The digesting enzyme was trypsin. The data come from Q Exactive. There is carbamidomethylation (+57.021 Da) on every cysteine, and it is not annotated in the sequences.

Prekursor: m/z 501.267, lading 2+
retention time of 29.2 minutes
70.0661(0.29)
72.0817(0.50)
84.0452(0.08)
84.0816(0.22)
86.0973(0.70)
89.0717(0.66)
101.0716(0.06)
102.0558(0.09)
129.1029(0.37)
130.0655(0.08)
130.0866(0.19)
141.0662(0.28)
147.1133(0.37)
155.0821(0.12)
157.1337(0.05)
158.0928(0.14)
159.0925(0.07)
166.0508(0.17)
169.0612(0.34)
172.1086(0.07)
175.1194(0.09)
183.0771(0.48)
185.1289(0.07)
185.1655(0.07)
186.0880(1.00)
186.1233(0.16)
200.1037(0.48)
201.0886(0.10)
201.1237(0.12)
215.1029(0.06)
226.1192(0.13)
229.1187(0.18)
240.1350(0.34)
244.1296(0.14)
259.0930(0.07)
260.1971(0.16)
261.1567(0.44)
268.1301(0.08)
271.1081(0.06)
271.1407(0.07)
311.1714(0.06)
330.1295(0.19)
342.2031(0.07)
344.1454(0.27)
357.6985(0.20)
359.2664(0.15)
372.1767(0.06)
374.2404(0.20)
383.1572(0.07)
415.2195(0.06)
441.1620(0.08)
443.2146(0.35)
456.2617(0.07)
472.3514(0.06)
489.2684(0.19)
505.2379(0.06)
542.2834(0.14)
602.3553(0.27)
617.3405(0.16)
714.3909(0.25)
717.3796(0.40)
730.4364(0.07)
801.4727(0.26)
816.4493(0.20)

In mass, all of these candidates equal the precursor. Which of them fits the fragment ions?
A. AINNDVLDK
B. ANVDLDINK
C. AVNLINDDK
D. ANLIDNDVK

B; ANVDLDINK.

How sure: 99%
Peak labels: 72.0817 = immonium V, 84.0816 = immonium K-NH3, 86.0973 = immonium L/I, 129.1029 = y1-H2O, 130.0866 = y1-NH3, 147.1133 = y1, 158.0928 = a2, 169.0612 = b2-NH3, 186.0880 = b2, 201.1237 = int(DL-CO), 215.1029 = int(VD), 229.1187 = int(DL), 244.1296 = y2-NH3, 261.1567 = y2, 268.1301 = b3-NH3, 342.2031 = int(LDI), 344.1454 = int(DLD), 374.2404 = y3, 383.1572 = b4-NH3, 443.2146 = int(VDLD), 489.2684 = y4, 602.3553 = y5, 717.3796 = y6, 816.4493 = y7
Probably co-isolated: AQAEEIVIK/2 at m/z 500.79, with 200.1037 = b2, 260.1971 = y2, 271.1407 = b3, 359.2664 = y3, 472.3514 = y4, 730.4364 = y6, 801.4727 = y7